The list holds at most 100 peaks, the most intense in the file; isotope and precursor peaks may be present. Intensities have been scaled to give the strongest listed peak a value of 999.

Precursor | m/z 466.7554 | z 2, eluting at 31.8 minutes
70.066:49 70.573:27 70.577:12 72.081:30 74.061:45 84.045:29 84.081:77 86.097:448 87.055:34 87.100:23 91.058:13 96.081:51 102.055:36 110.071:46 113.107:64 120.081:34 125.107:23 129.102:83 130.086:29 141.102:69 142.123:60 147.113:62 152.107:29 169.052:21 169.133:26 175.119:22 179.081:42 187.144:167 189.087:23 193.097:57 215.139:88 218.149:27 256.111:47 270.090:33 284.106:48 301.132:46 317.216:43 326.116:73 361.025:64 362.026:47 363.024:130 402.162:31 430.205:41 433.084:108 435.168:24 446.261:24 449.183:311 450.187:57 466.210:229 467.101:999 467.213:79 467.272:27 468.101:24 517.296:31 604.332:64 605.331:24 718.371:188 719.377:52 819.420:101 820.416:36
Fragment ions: 147.113 [y1 +K], 218.149 [y2 +A], 317.216 [y3 +V], 446.261 [y4 +E], 517.296 [y5 +A], 604.332 [y6 +S], 718.371 [y7 +N], 819.420 [y8 +T], 215.139 [b2 +LT], 129.102 [y1-H2O], 130.086 [y1-NH3], 187.144 [a2], 402.162 [internal NSAE], 72.081 [immonium V], 74.061 [immonium T], 84.045 [immonium E-H2O], 84.081 [immonium K-NH3], 86.097 [immonium L/I], 87.055 [immonium N], 102.055 [immonium E], 87.100 [immonium L/I 13C], 605.331 [y6 13C], 719.377 [y7 13C], 820.416 [y8 13C]
Proposed peptide: LTNSAEVAK (99%)
Modifications: none
Elemental formula: C39H69N11O15
Source protein: Heat shock 70 kDa protein 14 (HSPA14, Q0VDF9)
Position in protein: 261-269
Protein's organism: Homo sapiens

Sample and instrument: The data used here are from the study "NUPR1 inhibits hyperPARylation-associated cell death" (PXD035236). Sample species: Homo sapiens. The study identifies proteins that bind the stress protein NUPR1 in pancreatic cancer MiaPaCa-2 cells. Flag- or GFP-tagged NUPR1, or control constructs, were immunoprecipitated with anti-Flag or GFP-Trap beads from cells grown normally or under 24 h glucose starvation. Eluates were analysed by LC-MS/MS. Conditions of this sample: strain: MiaPaCa-2; material: cell lysate immunoprecipitate; genotype: GFP-NUPR1 overexpression; treatment: control (complete DMEM); time: 24 h; extract: anti-GFP immunoprecipitation (GFP-Trap). Protease used: trypsin. Acquisition: HCD on Q Exactive Plus.